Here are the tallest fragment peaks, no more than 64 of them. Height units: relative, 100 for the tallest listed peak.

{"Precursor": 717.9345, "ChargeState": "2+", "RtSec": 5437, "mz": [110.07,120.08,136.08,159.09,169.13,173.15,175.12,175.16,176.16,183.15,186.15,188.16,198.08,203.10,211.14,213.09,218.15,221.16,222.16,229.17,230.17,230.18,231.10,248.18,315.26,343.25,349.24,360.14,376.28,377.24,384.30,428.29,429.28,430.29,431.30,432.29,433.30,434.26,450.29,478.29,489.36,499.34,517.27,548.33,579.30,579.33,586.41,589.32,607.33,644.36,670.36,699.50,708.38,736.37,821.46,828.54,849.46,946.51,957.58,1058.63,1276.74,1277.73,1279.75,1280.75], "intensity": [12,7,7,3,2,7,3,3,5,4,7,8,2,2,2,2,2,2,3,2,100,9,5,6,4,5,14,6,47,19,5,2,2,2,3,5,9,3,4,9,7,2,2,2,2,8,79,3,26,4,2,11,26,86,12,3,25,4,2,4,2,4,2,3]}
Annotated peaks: 376.28 -> y1, 489.36 -> y2, 586.41 -> y3, 699.50 -> y4, 828.54 -> y5, 957.58 -> y6, 1058.63 -> y7, 377.24 -> b1, 478.29 -> b2, 607.33 -> b3, 736.37 -> b4, 849.46 -> b5, 946.51 -> b6, 589.32 -> b3-H2O, 349.24 -> a1, 450.29 -> a2, 579.33 -> a3, 708.38 -> a4, 821.46 -> a5, 183.15 -> internal IP-CO, 203.10 -> internal TE-CO, 211.14 -> internal IP, 213.09 -> internal TE-H2O, 231.10 -> internal TE, 360.14 -> internal TEE, 120.08 -> Imm-F, 230.17 -> intact tag
Top candidate: [TMT6plex]-FTEEIPLK[TMT6plex] (0.99)
Mods: a TMT 6/10/11-plex tag on the N-terminus and a TMT 6/10/11-plex tag on K8 | Elemental formula: C62[13C]8H113N11[15N]2O18 | Monoisotopic mass: 1433.8536 Da | Mass error: +0.6 ppm | Cleavages seen: 7 of 7 | Protein's organism: Homo sapiens | Precursor neutral mass: 1433.854 Da

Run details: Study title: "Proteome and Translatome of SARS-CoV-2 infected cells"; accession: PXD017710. Organism of origin: Homo sapiens. Recorded for this sample: run type: fraction series; material: cells; fraction: 4. Protease for the digest: trypsin. How were the spectra acquired? On Q Exactive HF, using HCD.